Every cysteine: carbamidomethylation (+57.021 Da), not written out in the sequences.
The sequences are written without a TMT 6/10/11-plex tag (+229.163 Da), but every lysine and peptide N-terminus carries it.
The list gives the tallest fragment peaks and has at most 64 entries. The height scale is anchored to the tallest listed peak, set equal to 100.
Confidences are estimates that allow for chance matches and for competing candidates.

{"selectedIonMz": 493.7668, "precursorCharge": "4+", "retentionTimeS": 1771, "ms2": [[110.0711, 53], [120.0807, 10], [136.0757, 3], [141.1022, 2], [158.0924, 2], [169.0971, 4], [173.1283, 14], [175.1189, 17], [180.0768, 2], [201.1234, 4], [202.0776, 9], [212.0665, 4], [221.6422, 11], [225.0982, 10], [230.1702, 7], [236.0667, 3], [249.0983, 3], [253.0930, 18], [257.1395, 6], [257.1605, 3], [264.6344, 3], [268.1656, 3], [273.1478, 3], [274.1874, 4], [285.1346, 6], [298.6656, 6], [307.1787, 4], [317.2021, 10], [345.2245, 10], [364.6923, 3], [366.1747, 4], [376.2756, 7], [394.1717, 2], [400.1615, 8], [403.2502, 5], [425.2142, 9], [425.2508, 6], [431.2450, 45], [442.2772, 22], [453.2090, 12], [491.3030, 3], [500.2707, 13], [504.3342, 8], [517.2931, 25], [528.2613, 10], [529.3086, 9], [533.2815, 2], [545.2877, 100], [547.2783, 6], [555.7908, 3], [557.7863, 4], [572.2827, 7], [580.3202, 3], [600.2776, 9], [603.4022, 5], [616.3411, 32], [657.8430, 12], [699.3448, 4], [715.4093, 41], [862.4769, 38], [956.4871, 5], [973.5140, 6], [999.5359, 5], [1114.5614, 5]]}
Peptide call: SNNISIDHFVSSPAVR, probability 0.99
Formula: C83[13C]4H139N24[15N]O27 | Mass error: +0.2 ppm | Matched intensity: 85% | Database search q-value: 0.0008 | Protein match: Phosphohistidine phosphatase (EU348_14085, A0A411DPG1)
Fragment ions:
110.07	Imm-H
120.08	Imm-F
141.10	internal PA-CO
158.09	y1-NH3+
169.10	internal PA
173.13	internal IS-CO
175.12	y1+
201.12	internal IS
221.64	y4++
225.10	internal DH-CO
230.17	whole tag
253.09	internal DH
257.14	internal HF-CO
257.16	y2-NH3+
268.17	internal PAV
274.19	y2+
285.13	internal HF
317.20	b1+
345.22	y3+
366.17	internal IDH
400.16	internal DHF
403.25	a2+
425.25	y4-NH3+
431.25	b2+
442.28	y4+
453.21	internal SIDH
500.27	y9++
517.29	a3+
528.26	b3-NH3+
529.31	y5+
545.29	b3+
547.28	b8-NH3++
555.79	b8++
557.79	y10++
616.34	y6+
657.84	y12++
715.41	y7+
862.48	y8+
956.49	b7-NH3+
973.51	b7+
999.54	y9+
1114.56	y10+

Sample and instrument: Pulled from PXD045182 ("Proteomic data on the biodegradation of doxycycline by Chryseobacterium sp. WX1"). Taxon: Chryseobacterium sp. P567. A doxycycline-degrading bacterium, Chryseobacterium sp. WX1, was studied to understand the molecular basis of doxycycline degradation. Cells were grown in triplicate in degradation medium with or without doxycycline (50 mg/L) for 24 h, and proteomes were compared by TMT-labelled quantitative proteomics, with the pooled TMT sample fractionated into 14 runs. Recorded for this sample: strain: WX1; material: cells; time: 24 h; medium: doxycycline degradation medium. The peptides come from proteins digested with trypsin. Tandem mass spectra were obtained on Orbitrap Exploris 480 by means of HCD fragmentation.